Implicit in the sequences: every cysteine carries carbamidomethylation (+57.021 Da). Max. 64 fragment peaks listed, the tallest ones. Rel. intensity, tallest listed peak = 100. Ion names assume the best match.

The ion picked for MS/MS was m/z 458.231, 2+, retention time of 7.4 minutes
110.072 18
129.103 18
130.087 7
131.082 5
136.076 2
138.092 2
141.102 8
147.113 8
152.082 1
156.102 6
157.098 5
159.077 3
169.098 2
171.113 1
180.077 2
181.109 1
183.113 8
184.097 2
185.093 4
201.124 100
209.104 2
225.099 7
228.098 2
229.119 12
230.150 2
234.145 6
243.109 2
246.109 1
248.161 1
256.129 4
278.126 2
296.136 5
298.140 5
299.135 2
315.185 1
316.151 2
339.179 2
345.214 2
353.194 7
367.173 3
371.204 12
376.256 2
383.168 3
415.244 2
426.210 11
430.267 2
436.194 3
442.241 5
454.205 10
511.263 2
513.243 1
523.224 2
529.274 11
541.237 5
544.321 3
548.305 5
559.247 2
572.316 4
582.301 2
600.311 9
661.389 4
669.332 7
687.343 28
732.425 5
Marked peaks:
m/z 147.113: y(1)
m/z 234.145: y(2)
m/z 371.204: y(3)
m/z 442.241: y(4)
m/z 529.274: y(5)
m/z 600.311: y(6)
m/z 687.343: y(7)
m/z 229.119: b(2)
m/z 316.151: b(3)
m/z 129.103: y(1)-18
m/z 130.087: y(1)-17
m/z 353.194: y(3)-18
m/z 511.263: y(5)-18
m/z 582.301: y(6)-18
m/z 669.332: y(7)-18
m/z 298.140: b(3)-18
m/z 201.124: a(2)
m/z 131.082: int. SA-28
m/z 159.077: int. SA
m/z 181.109: int. AH-28
m/z 209.104: int. AH
m/z 225.099: int. HS
m/z 228.098: int. SAS-18
m/z 246.109: int. SAS
m/z 278.126: int. SAH-18
m/z 296.136: int. SAH
m/z 367.173: int. ASAH
m/z 383.168: int. SAHS
m/z 110.072: imm(H)
Sequences that fit: {"DLSASAHSK": 0.99}
Bonds covered: 7 of 8
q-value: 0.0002
Taxon: Mus musculus
Measured neutral mass: 914.447 Da
Order not fixed by the main ion series: D1-L2

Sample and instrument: Sample species: Mus musculus. Recorded for this sample: fraction: SAX fraction pH 11. The protease here was trypsin. Fragmented by HCD.